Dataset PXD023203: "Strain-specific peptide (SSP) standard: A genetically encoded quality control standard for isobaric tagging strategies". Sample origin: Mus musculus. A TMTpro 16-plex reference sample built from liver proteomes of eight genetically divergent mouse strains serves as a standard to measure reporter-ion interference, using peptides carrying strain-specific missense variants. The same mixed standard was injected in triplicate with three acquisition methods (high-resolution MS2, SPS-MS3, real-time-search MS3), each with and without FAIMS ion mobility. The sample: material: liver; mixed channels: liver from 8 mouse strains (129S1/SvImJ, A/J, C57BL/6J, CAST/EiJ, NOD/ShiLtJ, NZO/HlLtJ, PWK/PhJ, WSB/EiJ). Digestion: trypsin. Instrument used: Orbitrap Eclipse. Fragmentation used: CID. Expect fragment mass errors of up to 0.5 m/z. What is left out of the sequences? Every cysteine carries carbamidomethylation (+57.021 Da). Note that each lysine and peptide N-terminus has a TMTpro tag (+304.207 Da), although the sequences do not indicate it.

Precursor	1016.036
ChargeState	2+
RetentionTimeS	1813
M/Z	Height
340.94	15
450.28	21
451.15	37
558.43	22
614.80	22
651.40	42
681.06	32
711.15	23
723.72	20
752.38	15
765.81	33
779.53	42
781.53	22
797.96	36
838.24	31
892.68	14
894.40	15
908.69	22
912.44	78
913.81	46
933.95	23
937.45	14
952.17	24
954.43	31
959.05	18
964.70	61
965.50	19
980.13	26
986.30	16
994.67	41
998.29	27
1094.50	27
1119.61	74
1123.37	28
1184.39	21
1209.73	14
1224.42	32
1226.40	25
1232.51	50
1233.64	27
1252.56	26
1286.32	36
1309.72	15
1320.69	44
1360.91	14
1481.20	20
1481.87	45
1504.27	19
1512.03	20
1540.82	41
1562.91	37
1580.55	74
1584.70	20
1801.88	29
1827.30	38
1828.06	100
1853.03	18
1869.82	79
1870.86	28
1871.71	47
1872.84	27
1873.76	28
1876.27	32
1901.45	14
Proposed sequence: GEGYSNPNEGATVK (near certain)
Modified residues: only the fixed ones | Chemical formula: C75[13C]14H141N19[15N]4O30 | Calculated monoisotopic mass: 2030.0566 Da | Explained intensity: 30% | Backbone bonds with an ion: 9 of 13 | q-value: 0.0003 | Organism: Mus musculus | Precursor neutral mass: 2030.057 Da | Stretches of unproven order: G1-E2, G3-Y4, S5-N6, P7-N8
Fragment annotation: 451.15 is y1, 651.40 is y3, 711.15 is b4, 779.53 is y5, 894.40 is b6-H2O, 908.69 is y6, 912.44 is b6, 1119.61 is y8, 1123.37 is b8, 1252.56 is b9, 1309.72 is b10, 1320.69 is y10, 1481.87 is b12, 1540.82 is y12, 1580.55 is b13